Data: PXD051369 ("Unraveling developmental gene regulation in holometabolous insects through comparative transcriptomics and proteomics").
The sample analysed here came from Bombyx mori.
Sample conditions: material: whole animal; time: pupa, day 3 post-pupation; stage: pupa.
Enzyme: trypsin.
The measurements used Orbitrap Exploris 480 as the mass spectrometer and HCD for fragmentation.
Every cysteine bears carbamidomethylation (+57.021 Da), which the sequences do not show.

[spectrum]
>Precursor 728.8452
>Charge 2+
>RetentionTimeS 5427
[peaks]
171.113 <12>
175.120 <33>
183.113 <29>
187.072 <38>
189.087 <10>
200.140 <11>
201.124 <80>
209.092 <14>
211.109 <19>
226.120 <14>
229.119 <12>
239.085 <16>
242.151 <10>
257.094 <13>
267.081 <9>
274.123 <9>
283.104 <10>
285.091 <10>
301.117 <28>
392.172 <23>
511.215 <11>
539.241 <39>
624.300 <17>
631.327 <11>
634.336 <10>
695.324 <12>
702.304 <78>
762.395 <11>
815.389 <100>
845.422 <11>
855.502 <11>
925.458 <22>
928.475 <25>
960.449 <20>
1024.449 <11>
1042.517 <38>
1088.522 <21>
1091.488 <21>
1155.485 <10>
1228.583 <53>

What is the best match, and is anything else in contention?
EVGENILYFGCR
Assignment confidence: fairly confident, 90%
Other possibilities: nothing close

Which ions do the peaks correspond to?
y1	175.120
internal GE	187.072
a2	201.124
b2-H2O	211.109
b2	229.119
internal GEN-H2O	283.104
internal GEN	301.117
y3	392.172
b5-H2O	511.215
y4	539.241
b6-H2O	624.300
y5	702.304
y6	815.389
y7	928.475
y8	1042.517
y10	1228.583

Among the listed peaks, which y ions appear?
y1, y3, y4, y5, y6, y7, y8 and y10.

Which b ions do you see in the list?
b2.

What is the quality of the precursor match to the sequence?
The computed m/z is 728.8481; the error is therefore -4.0 ppm.

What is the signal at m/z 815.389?
Peak at m/z 815.389, assigned y6: the last 6 residues (LYFGCR), charge 1+.